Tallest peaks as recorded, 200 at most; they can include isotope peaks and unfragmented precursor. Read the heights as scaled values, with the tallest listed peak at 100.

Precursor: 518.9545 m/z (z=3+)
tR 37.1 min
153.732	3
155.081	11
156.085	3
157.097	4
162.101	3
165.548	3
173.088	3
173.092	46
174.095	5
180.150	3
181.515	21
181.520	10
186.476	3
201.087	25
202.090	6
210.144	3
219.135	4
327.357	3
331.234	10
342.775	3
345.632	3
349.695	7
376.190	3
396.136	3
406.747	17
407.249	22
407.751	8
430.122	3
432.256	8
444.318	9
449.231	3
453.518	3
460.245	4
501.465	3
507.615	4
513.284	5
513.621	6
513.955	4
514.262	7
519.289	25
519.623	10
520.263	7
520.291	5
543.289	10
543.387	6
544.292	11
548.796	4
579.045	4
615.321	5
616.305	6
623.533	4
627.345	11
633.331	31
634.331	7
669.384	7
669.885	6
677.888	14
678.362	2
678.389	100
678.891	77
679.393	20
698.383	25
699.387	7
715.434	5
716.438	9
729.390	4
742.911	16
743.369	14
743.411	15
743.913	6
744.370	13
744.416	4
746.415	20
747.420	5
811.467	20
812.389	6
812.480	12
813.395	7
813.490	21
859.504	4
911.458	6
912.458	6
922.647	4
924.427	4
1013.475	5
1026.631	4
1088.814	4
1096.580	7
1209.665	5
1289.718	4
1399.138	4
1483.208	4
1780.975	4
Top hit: AEGSRLEPGDVIALK [near certain]
Modified residues: none
Molecular formula: C67H115N19O23
Share of listed intensity explained: 20%
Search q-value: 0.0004
Protein match: MIR domain-containing protein (CHLRE_16g665450v5, A0A2K3CTW4)
Organism: Chlamydomonas reinhardtii
Observed mass: 1553.842 Da
Annotated peaks:
331.234 y3
444.318 y4
543.387 y5
715.434 y7
406.747 y8²⁺
677.888 y13²⁺
201.087 b2
743.369 b7
173.092 a2
513.284 precursor-NH3³⁺
174.095 a2 M+1
202.090 b2 M+1
513.621 precursor-NH3³⁺ M+1
513.955 precursor-NH3³⁺ M+2
744.370 b7 M+1
Further peaks fit a co-eluting peptide: KAAGADIAILNSGSLR [z=3] - y4 432.256, b6 514.262, y5 519.289, b7 627.345, y6 633.331, b8 698.383, y7 746.415, b9 811.467, y8 859.504

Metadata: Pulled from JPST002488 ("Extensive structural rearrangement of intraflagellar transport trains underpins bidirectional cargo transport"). Organism(s): Chlamydomonas reinhardtii. Recorded for this sample: strain: CC-4422 (dhc1b-3, mt+); genotype: dhc1b-3 temperature-sensitive dynein-2 heavy chain mutant; material: cilia; treatment: 34 °C for 10 hours, in situ DSSO cross-linking; medium: Tris-acetate-phosphate (TAP); extract: DSSO cross-linked peptides, size exclusion chromatography fraction; fraction: SEC C4. Digestion of the proteins employed trypsin. MS used: Orbitrap Eclipse.